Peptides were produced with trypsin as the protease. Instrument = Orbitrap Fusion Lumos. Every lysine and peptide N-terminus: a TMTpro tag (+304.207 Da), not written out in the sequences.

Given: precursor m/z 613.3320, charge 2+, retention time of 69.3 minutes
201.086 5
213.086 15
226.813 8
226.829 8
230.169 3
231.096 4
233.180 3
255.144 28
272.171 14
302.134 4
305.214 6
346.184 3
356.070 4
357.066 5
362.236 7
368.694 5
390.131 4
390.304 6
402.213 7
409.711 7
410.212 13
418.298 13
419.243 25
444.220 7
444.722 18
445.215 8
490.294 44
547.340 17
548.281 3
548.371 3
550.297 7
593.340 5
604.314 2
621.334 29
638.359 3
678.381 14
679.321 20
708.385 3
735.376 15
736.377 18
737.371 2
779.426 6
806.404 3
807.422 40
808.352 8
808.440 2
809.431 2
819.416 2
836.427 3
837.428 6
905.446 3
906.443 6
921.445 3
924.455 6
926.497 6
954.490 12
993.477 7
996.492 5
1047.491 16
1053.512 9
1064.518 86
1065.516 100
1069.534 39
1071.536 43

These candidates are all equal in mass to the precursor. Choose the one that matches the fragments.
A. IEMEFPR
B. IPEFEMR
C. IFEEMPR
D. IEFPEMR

Candidate A. Count the b and y ions that match: 9 for A, 2 for B, 4 for C and 4 for D.

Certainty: 99%
Peak identities: {"272.171": "y2+", "419.243": "y3+", "548.281": "y4+", "679.321": "y5+", "418.298": "b1+", "547.340": "b2+", "678.381": "b3+", "807.422": "b4+", "954.490": "b5+", "255.144": "y2-NH3+", "402.213": "y3-NH3+", "390.304": "a1+", "779.426": "a4+", "926.497": "a5+", "390.131": "EME internal", "305.214": "tag ion"}